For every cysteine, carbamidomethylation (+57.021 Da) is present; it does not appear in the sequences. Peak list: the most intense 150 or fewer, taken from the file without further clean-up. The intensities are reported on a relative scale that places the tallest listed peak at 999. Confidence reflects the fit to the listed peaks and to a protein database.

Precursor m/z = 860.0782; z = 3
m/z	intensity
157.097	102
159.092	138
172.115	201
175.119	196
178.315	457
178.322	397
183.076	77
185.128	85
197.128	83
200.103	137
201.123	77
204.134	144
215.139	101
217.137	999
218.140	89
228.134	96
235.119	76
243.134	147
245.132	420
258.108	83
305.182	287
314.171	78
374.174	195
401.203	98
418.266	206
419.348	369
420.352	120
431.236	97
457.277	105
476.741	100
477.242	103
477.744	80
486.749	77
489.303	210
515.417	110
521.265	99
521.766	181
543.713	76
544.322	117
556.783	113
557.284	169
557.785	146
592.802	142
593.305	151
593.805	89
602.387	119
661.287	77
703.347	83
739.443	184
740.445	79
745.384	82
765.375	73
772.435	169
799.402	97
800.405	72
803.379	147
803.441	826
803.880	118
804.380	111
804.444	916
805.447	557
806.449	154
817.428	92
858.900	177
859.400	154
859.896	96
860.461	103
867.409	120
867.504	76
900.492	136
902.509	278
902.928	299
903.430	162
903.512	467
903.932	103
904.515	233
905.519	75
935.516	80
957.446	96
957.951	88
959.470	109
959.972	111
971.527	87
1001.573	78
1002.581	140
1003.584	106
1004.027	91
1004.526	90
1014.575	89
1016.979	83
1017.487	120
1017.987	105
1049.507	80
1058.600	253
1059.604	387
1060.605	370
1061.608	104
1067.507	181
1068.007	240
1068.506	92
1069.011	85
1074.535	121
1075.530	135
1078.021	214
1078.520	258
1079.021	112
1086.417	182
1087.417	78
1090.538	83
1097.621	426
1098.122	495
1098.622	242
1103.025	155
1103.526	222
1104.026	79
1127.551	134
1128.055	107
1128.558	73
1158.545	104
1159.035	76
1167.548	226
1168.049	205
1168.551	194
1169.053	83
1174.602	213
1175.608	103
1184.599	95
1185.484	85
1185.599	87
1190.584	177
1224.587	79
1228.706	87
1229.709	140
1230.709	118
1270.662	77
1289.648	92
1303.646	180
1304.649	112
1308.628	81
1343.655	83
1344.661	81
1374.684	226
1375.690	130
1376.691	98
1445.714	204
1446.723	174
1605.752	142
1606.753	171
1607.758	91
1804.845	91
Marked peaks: y4-NH3++ = 201.123, y2+ = 204.134, a2+ = 217.137, a2+ isotope = 218.140, b2+ = 245.132, y3+ = 305.182, LEA internal = 314.171, b3+ = 374.174, ATDL internal = 401.203, y4+ = 418.266, y5+ = 489.303, y6+ = 602.387, b6+ = 661.287, y7+ = 739.443, y7+ isotope = 740.445, y14++ = 803.379, y14++ isotope = 803.880, y14++ 2nd isotope = 804.380, y15++ = 867.409, y8+ = 867.504, y16++ = 902.928, y16++ isotope = 903.430, y16++ 2nd isotope = 903.932, y17++ = 959.470, y17++ isotope = 959.972, y9+ = 1014.575, y18++ = 1016.979, y18++ isotope = 1017.487, y18++ 2nd isotope = 1017.987, y19++ = 1067.507, y19++ isotope = 1068.007, y19++ 2nd isotope = 1068.506, y19++ 3rd isotope = 1069.011, y20++ = 1103.025, y20++ isotope = 1103.526, y20++ 2nd isotope = 1104.026, y21-H2O++ = 1158.545, y21++ = 1167.548, y21++ isotope = 1168.049, y21++ 2nd isotope = 1168.551, y21++ 3rd isotope = 1169.053, y10+ = 1174.602, y10+ isotope = 1175.608, y11+ = 1303.646, y11+ isotope = 1304.649, y12+ = 1374.684, y12+ isotope = 1375.690, y12+ 2nd isotope = 1376.691, y13+ = 1445.714, y13+ isotope = 1446.723, y14+ = 1605.752, y14+ isotope = 1606.753, y14+ 2nd isotope = 1607.758, y16+ = 1804.845
Proposed peptide: MLEATDLAQCAAECFQHLALTGK
Assignment confidence: 99%
Modified residues: only the fixed ones | Molecular formula: C109H176N30O36S3 | Monoisotopic mass: 2577.2026 Da | Matched intensity: 36% | Cleavages seen: 20 of 22 | Neutral mass: 2577.213 Da | Order not shown by the fragments: M1-L2, G22-K23

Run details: Sample conditions: organism: Homo sapiens; method: Orbitrap Fusion Lumos, trypsin digest, EThcD. The proteins underwent trypsin digestion. Fragmentation mode: HCD.